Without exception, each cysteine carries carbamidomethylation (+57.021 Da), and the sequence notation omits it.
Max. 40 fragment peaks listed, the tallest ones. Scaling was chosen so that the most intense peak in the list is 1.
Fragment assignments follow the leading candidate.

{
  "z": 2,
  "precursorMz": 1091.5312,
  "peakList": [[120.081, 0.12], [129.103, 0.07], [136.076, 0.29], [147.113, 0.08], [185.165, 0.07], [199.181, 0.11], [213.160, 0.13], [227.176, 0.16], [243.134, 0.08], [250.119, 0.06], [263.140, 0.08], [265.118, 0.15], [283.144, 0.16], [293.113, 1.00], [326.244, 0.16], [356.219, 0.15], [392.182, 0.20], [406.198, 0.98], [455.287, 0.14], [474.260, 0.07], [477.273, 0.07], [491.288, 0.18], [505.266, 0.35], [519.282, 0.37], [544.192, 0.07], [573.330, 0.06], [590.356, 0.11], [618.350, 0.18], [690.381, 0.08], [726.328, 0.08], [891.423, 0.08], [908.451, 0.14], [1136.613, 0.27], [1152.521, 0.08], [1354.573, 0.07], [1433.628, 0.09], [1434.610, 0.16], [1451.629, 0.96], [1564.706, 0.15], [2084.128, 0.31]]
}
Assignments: y_1-H2O+ = 129.103, imm Y = 136.076, y_1+ = 147.113, int(IV-CO) = 185.165, int(LI-CO) = 199.181, int(IV) = 213.160, int(LI) = 227.176, int(EL) = 243.134, a_2+ = 265.118, b_2+ = 293.113, int(LIV) = 326.244, int(ELI) = 356.219, b_3+ = 406.198, int(ELIV) = 455.287, a_4+ = 491.288, b_4+ = 519.282, int(PSDED) = 544.192, a_5+ = 590.356, b_5+ = 618.350, y_7+ = 690.381, y_8-NH3+ = 891.423, y_8+ = 908.451, y_10+ = 1152.521, y_12+ = 1354.573, y_13-H2O+ = 1433.628, y_13-NH3+ = 1434.610, y_13+ = 1451.629, y_14+ = 1564.706
What it could be:
1. YELIVIPSDEDW(diox)GTANSLK: very likely, 90%
Modifications: dioxidation on W12
Error: +0.0 ppm
Explained intensity: 77%
Cleavages seen: 10 of 18
Neutral mass: 2181.048 Da
Order not shown by the fragments: Y1-E2, S8-D9, E10-D11, G13-L18

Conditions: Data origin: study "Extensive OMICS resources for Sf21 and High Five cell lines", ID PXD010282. Species in the dataset: Spodoptera frugiperda and Trichoplusia ni. The sample: strain: Sf21; material: cells; extract: tryptic peptides, high pH reversed-phase prefractionated; method: MaxQuant Andromeda peak list, HCD FTMS. Enzyme: trypsin. Fragment m/z values are singly charged equivalents where a charge could be assigned, and as recorded otherwise.